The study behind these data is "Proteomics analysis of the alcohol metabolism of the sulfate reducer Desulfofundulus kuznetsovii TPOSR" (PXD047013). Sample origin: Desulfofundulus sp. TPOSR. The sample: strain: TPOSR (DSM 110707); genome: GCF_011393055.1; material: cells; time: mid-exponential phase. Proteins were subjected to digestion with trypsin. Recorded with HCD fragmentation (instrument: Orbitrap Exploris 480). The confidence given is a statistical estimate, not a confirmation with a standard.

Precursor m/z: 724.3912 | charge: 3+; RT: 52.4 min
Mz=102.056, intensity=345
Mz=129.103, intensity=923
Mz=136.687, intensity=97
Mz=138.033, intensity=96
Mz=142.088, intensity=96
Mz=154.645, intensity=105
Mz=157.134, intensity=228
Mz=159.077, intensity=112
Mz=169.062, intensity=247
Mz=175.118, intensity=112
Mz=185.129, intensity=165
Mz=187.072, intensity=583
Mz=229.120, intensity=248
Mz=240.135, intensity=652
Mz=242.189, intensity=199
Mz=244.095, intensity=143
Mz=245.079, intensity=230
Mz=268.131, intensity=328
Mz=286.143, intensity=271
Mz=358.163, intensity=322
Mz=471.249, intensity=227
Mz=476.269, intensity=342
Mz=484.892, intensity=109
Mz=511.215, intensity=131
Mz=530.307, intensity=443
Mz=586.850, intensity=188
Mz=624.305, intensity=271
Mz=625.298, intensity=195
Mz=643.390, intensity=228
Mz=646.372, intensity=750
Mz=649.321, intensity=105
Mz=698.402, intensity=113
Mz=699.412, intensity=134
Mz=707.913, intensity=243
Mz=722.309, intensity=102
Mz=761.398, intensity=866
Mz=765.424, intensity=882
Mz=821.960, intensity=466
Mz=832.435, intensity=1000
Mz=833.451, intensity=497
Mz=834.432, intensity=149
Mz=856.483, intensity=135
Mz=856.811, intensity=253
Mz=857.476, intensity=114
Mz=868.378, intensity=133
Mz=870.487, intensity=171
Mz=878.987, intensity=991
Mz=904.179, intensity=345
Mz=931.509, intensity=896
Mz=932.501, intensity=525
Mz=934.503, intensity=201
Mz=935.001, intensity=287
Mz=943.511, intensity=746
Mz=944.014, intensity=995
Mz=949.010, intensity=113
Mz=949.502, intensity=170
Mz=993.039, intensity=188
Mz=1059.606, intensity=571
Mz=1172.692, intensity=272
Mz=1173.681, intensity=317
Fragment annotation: y1 (175.118), y4 (476.269), y6 (646.372), y7 (761.398), y8 (832.435), y9 (931.509), y10 (1059.606), y10^2 (530.307), y11 (1172.692), y11^2 (586.850), y12^2 (643.390), y13^2 (707.913), y14^2 (765.424), y15^2 (821.960), y16^2 (878.987), y17^2 (943.511), y18^2 (993.039), b2 (187.072), b3 (286.143), y16-17^2 (870.487), y17-18^2 (934.503), y17-17^2 (935.001), b2-18 (169.062), b3-18 (268.131), b5-18 (511.215), b6-18 (624.305), b6-17 (625.298), b8-18 (868.378), a1 (102.056), a2 (159.077), internal VE (229.120), internal IK (242.189), internal EN (244.095), internal DE (245.079), internal LDE (358.163), internal LDEI (471.249), y17^2 iso1 (944.014)
Peptide: EGVENLDEIIKVADGIMVAR
P(correct): 99%
Modified residues: none
Chemical formula: C93H159N25O32S
Mass error: +9.8 ppm
Explained intensity: 73%
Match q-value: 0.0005
Source protein: Pyruvate kinase (SAMN02745219_02798, A0A1M6K6L6)
Residues: 222-241
Precursor neutral mass: 2170.152 Da
Residues the ladder does not order: E1-G2, G15-I16, M17-A19